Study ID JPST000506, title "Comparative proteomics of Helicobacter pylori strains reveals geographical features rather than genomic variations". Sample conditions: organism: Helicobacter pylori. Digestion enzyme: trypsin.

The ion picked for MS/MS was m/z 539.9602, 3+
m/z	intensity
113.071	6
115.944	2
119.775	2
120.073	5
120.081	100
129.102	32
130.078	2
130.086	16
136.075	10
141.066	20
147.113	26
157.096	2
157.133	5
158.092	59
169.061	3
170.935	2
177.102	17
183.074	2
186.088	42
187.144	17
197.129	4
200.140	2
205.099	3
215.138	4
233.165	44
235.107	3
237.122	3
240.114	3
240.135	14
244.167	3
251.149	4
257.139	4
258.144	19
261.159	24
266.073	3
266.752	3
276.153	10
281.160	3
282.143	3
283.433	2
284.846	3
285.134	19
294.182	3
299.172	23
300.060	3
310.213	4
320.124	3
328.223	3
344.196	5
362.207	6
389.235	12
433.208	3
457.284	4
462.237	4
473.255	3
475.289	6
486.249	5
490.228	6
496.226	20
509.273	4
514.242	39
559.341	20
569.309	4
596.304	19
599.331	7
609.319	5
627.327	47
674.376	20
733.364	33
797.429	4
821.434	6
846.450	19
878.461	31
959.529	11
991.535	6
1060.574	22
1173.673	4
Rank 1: HFASALLGFDGLIEK
ID confidence: 99%
Next best: -
Modifications: none | Elemental formula: C76H116N18O21 | Theoretical neutral mass: 1616.8562 Da | Precursor mass error: +1.6 ppm | Bond coverage: 10 of 14 | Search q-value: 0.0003
Fragment matches:
imm(F): 120.081
y1-H2O+: 129.102
y1-NH3+: 130.086
y1+: 147.113
internal GF-CO: 177.102
internal GF: 205.099
a2+: 257.139
y2-H2O+: 258.144
y2+: 276.153
b2+: 285.134
internal GFD: 320.124
y3+: 389.235
internal LGFD: 433.208
a5+: 486.249
b5-H2O+: 496.226
b5+: 514.242
y5+: 559.341
a6+: 599.331
b6-H2O+: 609.319
b6+: 627.327
y6+: 674.376
b8+: 797.429
y7+: 821.434
y8+: 878.461
y9+: 991.535
Probably co-isolated: NAIFITLLHSYAQK (3+), giving b2+ 186.088, b3+ 299.172, y4+ 509.273, y5+ 596.304, y6+ 733.364, y7+ 846.450, y8+ 959.529, y9+ 1060.574, y10+ 1173.673